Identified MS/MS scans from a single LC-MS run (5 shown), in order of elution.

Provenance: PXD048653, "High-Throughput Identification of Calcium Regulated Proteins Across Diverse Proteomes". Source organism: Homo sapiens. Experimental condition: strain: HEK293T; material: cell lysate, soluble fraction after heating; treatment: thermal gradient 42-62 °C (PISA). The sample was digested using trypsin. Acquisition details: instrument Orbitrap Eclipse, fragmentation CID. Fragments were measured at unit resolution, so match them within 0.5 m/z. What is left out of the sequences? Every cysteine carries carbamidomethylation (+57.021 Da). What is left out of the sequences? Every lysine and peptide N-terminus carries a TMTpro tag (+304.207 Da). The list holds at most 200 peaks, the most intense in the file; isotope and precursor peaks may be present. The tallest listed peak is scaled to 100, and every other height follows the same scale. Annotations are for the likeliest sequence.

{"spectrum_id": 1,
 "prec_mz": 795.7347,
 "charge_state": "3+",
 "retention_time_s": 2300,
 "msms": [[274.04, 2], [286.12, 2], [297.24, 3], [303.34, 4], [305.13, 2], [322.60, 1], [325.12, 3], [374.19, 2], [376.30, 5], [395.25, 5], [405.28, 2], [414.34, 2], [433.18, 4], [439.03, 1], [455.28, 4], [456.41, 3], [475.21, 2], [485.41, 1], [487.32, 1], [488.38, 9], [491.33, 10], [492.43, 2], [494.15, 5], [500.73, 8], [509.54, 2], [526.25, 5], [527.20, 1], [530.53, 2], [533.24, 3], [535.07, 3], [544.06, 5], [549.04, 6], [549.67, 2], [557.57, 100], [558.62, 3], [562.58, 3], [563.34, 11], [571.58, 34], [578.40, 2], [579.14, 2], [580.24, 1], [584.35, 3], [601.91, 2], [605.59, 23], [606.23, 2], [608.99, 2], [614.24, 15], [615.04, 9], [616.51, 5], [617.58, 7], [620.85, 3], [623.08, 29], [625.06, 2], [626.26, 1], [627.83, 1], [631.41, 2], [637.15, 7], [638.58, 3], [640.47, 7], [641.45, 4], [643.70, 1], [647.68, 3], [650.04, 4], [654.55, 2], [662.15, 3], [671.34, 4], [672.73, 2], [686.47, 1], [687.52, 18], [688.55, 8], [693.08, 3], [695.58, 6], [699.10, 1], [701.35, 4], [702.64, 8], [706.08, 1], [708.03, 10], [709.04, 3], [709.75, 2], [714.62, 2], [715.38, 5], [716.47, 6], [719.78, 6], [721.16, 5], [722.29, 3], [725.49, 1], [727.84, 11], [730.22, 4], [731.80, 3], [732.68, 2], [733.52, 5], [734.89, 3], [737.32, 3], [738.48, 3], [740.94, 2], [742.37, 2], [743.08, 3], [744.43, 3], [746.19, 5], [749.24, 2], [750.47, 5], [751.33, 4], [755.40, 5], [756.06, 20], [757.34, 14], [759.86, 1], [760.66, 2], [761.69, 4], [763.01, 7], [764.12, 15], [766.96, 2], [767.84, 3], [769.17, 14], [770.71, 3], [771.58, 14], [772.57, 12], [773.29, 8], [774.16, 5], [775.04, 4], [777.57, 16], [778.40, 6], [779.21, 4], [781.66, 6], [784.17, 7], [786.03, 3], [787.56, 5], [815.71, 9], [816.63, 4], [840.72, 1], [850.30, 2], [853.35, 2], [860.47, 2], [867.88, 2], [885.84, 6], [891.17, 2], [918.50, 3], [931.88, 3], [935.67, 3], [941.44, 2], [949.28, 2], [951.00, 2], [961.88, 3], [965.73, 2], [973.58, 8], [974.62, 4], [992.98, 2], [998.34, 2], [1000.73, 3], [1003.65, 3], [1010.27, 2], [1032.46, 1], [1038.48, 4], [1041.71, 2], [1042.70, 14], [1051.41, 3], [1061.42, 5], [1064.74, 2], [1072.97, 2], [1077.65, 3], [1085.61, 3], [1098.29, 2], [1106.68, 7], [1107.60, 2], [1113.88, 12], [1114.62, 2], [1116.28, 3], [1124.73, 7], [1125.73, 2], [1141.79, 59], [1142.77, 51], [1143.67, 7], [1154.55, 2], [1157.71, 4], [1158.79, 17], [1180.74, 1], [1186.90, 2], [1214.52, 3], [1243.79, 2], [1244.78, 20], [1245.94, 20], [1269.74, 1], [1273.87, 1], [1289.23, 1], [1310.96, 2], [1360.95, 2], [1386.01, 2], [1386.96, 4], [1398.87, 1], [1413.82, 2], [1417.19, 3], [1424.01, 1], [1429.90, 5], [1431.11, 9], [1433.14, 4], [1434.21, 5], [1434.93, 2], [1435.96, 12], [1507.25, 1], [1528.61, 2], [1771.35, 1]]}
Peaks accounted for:
303.34	y2 +QR
488.38	y4 +NA
616.51	y5 +Q
687.52	y6 +A
815.71	y7 +Q
973.58	y9 +SA
1141.79	y11 +PA
571.58	y11++
376.30	b1 +A
491.33	b2 +D
605.59	b3 +N
702.64	b4 +P
1000.73	b7 +SPN
1113.88	b8 +L
557.57	b8++
1244.78	b9 +M
623.08	b9++
771.58	b5-H2O
492.43	b2 iso1
688.55	y6 iso1
816.63	y7 iso1
974.62	y9 iso1
1142.77	y11 iso1
1245.94	b9 iso1
Best hit: ADNPSPNLMPASAQAQNAQR (confidence 0.99)
Cleavages seen: 13 of 19
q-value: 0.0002

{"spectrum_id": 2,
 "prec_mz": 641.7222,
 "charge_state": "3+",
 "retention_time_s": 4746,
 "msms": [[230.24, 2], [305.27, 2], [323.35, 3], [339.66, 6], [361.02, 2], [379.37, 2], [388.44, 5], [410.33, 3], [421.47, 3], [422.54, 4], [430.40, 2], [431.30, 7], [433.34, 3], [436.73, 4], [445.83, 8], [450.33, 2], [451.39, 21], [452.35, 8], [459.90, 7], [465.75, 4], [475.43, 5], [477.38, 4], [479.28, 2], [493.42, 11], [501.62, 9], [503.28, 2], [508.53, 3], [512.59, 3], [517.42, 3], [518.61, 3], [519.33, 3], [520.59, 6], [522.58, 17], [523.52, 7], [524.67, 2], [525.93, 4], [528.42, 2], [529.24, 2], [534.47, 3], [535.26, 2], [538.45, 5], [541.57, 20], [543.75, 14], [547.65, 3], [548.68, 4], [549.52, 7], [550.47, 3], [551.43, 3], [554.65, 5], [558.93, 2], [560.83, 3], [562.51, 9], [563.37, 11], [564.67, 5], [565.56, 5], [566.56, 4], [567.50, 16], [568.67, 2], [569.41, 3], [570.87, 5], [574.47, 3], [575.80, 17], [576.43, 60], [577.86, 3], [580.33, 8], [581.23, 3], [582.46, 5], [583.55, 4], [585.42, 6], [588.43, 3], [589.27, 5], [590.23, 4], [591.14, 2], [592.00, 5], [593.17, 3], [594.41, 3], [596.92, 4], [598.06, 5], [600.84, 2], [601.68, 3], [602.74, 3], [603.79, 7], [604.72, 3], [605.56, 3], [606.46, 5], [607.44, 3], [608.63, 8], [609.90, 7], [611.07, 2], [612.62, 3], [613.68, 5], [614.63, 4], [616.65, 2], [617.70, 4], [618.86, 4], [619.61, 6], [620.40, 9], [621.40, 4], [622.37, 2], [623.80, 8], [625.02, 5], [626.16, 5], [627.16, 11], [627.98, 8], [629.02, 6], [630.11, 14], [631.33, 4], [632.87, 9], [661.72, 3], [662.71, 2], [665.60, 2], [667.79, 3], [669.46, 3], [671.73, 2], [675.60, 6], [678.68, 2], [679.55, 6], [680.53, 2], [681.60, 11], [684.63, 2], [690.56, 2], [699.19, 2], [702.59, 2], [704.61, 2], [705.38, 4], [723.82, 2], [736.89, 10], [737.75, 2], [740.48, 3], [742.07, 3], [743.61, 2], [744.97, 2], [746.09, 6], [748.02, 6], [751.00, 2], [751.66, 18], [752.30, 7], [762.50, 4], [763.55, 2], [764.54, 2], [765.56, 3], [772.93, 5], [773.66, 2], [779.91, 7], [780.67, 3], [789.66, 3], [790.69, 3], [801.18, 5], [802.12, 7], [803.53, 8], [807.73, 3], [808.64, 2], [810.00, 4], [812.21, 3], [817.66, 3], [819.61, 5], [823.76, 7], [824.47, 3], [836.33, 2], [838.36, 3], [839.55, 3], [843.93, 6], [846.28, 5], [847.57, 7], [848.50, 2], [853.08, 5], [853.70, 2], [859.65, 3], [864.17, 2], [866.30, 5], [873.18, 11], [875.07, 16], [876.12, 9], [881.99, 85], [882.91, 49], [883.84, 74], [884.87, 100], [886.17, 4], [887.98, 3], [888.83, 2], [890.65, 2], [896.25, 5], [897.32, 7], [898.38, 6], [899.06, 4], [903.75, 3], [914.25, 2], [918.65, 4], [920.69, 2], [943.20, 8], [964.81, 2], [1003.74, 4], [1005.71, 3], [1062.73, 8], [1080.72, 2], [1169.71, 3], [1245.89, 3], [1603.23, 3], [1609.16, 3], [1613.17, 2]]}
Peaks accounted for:
681.60	y9++
433.34	b1 +Q
562.51	b2 +E
875.07	b10++
736.89	y10-H2O++
493.42	b6-H2O++
Best hit: QEINTLLEAKR (confidence 0.90)
Cleavages seen: 3 of 10
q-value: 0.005

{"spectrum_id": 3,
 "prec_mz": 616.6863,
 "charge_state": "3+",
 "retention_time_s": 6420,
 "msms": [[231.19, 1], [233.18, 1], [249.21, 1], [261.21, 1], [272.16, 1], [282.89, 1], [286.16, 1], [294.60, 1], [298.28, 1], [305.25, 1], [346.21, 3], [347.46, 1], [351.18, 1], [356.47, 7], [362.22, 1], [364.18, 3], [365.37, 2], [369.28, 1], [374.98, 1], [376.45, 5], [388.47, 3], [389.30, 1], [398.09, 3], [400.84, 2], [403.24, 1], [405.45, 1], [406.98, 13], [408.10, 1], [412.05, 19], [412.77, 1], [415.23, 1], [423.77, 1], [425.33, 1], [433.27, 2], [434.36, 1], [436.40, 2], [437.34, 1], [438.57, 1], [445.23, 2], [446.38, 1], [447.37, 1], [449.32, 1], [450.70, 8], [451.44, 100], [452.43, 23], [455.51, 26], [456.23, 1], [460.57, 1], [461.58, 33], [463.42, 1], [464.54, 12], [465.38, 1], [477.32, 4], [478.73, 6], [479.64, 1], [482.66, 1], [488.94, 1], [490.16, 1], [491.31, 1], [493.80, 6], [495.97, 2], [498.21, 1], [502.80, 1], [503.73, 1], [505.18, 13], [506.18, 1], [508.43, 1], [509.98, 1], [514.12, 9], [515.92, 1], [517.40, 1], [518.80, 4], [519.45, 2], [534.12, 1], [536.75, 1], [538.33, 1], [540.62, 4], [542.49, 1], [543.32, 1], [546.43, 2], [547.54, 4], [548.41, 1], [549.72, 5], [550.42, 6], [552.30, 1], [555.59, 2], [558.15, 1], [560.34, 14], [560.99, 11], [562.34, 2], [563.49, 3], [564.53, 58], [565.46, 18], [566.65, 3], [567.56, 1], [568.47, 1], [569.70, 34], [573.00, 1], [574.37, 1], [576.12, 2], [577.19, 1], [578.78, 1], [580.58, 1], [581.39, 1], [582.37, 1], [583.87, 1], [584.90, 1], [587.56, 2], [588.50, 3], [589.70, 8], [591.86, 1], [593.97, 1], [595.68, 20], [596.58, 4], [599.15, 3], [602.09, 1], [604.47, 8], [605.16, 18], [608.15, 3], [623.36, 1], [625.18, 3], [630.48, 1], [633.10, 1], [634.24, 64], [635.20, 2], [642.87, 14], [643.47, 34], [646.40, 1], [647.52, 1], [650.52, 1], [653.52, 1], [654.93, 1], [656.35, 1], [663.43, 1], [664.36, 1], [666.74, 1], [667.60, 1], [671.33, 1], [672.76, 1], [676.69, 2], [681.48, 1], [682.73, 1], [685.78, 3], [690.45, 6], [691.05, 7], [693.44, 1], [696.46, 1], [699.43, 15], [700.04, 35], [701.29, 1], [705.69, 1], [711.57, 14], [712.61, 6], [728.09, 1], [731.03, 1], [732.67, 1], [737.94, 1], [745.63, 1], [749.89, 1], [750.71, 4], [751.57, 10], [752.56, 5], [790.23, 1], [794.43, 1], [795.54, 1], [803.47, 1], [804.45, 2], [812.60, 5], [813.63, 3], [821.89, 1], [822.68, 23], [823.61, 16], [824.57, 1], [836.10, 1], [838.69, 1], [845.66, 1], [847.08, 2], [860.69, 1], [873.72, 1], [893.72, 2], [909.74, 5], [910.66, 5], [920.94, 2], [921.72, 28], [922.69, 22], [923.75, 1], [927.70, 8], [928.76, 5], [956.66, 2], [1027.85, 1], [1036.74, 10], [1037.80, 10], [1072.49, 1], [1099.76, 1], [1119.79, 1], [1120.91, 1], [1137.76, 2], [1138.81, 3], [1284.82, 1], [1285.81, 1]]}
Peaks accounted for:
451.44	y1 +K
564.53	y2 +L
711.57	y3 +M(ox)
356.47	y3++
812.60	y4 +T
406.98	y4++
927.70	y5 +D
464.54	y5++
514.12	y6++ +V
604.47	b3 +EGI
751.57	b4 +F
822.68	b5 +A
412.05	b5++
921.72	b6 +V
461.58	b6++
1036.74	b7 +D
1137.76	b8 +T
569.70	b8++
642.87	b9++ +M(ox)
699.43	b10++ +L
547.54	y2-NH3
455.51	y5-H2O++
560.34	b8-H2O++
634.24	b9-H2O++
690.45	b10-H2O++
452.43	y1 iso1
548.41	y2-NH3 iso1
565.46	y2 iso1
712.61	y3 iso1
752.56	b4 iso1
813.63	y4 iso1
823.61	b5 iso1
928.76	y5 iso1
Best hit: EGIFAVDTM(ox)LK (confidence 0.99)
Cleavages seen: 8 of 10
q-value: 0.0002

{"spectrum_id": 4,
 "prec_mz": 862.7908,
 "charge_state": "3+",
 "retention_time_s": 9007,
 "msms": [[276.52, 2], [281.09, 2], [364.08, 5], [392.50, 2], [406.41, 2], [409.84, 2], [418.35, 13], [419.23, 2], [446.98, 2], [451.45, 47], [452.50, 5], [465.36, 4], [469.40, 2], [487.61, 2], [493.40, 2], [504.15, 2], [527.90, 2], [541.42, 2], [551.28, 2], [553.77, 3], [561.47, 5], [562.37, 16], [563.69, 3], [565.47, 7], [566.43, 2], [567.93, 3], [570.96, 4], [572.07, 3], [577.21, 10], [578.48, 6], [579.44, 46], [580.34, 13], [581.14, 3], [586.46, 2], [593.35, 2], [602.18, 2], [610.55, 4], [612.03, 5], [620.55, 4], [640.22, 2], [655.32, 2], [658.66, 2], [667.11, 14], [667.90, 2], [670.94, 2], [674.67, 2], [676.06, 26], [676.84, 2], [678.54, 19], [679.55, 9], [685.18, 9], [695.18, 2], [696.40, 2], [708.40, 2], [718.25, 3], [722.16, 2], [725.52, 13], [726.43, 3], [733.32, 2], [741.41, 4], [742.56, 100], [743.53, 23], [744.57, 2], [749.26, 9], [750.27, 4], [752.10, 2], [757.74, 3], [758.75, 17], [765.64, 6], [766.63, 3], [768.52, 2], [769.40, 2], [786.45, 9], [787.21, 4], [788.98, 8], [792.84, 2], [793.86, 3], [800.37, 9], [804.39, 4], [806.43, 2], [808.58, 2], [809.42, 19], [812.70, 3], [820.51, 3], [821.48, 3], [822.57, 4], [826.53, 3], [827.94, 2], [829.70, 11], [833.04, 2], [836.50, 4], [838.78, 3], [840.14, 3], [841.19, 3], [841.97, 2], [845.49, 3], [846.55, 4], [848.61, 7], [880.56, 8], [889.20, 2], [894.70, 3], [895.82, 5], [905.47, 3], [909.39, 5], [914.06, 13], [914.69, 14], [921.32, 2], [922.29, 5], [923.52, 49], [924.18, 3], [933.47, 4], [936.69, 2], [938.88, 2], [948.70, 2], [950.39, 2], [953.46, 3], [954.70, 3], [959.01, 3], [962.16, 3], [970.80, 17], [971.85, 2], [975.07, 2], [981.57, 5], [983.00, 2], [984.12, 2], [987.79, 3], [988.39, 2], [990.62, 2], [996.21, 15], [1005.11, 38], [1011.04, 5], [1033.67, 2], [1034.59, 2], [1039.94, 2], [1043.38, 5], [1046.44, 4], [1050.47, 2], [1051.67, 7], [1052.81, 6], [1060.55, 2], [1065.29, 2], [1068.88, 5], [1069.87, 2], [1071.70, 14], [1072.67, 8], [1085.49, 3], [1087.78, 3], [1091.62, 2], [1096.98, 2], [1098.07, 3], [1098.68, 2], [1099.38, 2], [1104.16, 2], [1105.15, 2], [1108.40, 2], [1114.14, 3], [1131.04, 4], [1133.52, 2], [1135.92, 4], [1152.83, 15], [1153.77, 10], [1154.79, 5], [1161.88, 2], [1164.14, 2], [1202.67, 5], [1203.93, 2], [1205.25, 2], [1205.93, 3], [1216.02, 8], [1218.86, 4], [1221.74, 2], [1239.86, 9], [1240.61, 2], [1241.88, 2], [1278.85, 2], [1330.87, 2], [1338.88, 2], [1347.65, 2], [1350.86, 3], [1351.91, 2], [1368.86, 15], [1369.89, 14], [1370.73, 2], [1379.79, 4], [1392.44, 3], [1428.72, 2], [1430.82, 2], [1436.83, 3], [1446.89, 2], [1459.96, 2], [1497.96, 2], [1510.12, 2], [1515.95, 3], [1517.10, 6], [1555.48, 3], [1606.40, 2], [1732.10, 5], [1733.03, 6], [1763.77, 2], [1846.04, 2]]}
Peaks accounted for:
451.45	y1 +K
579.44	y2 +Q
742.56	y3 +Y
970.80	y5 +DI
1071.70	y6 +T
1218.86	y7 +F
418.35	b1 +L
565.47	b2 +F
678.54	b3 +L
765.64	b4 +S
880.56	b5 +D
1051.67	b7 +GN
1152.83	b8 +T
577.21	b8++
1239.86	b9 +S
1368.86	b10 +E
685.18	b10++
1515.95	b11 +F
758.75	b11++
561.47	y2-H2O
562.37	y2-NH3
725.52	y3-NH3
676.06	b10-H2O++
914.06	b14-H2O++
419.23	b1 iso1
452.50	y1 iso1
566.43	b2 iso1
580.34	y2 iso1
679.55	b3 iso1
726.43	y3-NH3 iso1
743.53	y3 iso1
766.63	b4 iso1
971.85	y5 iso1
1072.67	y6 iso1
1153.77	b8 iso1
1369.89	b10 iso1
Best hit: LFLSDGNTSEFTDIYQK (confidence 0.99)
Cleavages seen: 14 of 16
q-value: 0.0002

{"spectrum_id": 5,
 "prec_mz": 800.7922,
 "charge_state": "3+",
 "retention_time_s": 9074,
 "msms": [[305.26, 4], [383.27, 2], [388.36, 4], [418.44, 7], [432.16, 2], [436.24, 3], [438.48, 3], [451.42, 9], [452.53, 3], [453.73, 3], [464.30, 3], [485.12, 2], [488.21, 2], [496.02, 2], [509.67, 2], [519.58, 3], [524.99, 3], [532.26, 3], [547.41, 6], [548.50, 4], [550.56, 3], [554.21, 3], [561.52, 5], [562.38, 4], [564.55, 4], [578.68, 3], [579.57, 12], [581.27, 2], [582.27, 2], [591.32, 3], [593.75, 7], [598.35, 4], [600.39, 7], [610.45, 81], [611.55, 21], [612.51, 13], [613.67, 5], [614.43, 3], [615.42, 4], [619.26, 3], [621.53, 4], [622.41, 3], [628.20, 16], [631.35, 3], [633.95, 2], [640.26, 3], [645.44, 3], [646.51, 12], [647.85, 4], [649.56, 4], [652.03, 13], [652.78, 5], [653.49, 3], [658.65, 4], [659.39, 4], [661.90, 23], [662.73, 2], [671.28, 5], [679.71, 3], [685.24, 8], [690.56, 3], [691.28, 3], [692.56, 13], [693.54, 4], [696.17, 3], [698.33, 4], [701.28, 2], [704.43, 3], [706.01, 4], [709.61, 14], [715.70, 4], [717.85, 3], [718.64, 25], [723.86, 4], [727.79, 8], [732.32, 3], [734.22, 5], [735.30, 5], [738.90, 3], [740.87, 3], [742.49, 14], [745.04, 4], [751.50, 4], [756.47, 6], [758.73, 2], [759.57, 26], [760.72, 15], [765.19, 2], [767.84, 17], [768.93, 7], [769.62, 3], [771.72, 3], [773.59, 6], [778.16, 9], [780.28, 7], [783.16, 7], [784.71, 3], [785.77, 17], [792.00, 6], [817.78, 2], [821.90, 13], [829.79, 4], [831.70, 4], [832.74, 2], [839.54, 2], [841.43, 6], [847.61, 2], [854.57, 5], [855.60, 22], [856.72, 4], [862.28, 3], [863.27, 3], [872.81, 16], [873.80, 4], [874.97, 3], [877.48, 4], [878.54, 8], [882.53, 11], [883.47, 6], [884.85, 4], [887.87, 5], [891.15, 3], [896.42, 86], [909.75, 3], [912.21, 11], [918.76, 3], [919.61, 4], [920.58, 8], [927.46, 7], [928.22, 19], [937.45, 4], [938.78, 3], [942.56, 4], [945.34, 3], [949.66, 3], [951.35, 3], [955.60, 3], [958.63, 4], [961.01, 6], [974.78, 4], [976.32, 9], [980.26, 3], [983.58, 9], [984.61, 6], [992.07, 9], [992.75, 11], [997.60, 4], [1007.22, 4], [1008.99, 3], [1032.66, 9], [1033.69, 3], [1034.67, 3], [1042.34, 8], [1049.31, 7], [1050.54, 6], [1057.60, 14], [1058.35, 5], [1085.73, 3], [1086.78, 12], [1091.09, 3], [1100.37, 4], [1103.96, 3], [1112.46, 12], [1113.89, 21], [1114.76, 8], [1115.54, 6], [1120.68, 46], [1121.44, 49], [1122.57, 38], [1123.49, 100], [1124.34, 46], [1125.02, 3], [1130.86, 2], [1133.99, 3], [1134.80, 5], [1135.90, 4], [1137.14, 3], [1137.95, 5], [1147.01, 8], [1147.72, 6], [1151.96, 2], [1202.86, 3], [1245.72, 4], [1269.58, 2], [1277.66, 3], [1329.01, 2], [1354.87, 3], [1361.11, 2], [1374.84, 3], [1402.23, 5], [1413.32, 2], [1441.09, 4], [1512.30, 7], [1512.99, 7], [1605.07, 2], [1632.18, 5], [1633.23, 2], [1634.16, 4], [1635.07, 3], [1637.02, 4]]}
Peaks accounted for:
610.45	y5
983.58	y8 +PFE
652.03	y10++ +RY
821.90	y13++ +IPE
992.07	y16++ +EVI
661.90	y16+++
418.44	b1 +L
547.41	b2 +E
646.51	b3 +V
759.57	b4 +I
872.81	b5 +I
628.20	b8++ +PER
709.61	b9++ +Y
896.42	b12++ +PFE
1113.89	b16++
611.55	y5 iso1
760.72	b4 iso1
873.80	b5 iso1
984.61	y8 iso1
Best hit: LEVIIPERYPFEPPQIR (confidence 0.99)
Cleavages seen: 10 of 16
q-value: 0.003